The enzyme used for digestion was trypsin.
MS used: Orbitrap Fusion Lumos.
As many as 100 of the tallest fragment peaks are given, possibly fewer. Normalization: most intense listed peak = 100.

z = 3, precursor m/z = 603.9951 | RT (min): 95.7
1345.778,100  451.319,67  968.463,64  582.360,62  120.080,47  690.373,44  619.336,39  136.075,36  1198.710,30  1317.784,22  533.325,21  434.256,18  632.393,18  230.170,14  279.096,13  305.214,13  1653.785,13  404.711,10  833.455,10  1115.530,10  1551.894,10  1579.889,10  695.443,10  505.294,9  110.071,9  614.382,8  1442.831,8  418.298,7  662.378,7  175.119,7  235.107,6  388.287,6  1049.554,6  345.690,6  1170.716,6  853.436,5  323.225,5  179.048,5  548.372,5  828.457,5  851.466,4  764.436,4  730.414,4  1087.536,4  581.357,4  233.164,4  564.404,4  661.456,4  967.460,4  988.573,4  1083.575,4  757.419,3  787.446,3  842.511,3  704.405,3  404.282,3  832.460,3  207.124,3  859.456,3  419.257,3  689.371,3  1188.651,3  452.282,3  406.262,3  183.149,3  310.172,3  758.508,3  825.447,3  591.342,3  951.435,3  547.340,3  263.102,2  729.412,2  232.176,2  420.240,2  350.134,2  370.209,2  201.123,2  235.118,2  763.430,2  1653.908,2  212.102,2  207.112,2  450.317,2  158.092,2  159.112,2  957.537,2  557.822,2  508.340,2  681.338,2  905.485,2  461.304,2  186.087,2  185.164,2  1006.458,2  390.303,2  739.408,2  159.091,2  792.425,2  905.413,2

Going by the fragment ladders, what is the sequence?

A precursor at m/z 603.9951 with charge 3+ means a neutral mass of 1808.963 Da.

The y ladder begins at 19.018 (water plus a proton) and is read from the C-terminus:
y1 451.319: +432.301 = K(+304.21)
y2 582.360: +131.041 = M
y3 695.443: +113.083 = L/I
y4 842.511: +147.068 = F
y5 957.537: +115.026 = D
Subtract the last y ion from the whole peptide (MH+): 852.43 = a gap (residues unknown)

b ladder as read from the N-terminus, with a proton (1.007) as the base:
b1 434.256: +433.249 = E with the terminal +304.21
b2 505.294: +71.038 = A
b3 619.336: +114.042 = N
b4 690.373: +71.037 = A
b5 853.436: +163.063 = Y
b6 968.463: +115.027 = D
b7 1115.530: +147.067 = F
Between the last b ion and the whole peptide (MH+ - H2O): 676.43 = a gap (residues unknown)

The peptide matched here is [TMTpro]-EANAYDFIMK[TMTpro]; its mass is calculated as 1808.963 Da. The mass differences alone cannot distinguish L from I.

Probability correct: 0.99
Annotated peaks: imm. F at 120.080; imm. Y at 136.075; AN-CO internal at 158.092; AN internal at 186.087; AY-CO internal at 207.112; AY internal at 235.107; DF internal at 263.102; YD internal at 279.096; cleaved tag at 305.214; AYD internal at 350.134; a1 at 406.262; b1 at 434.256; y1 at 451.319; b2 at 505.294; y2 at 582.360; a3 at 591.342; b3 at 619.336; a4 at 662.378; b4 at 690.373; y3 at 695.443; a5 at 825.447; y4 at 842.511; b5 at 853.436; parent^2 at 905.485; b6-NH3 at 951.435; y5 at 957.537; b6 at 968.463; a7 at 1087.536; b7 at 1115.530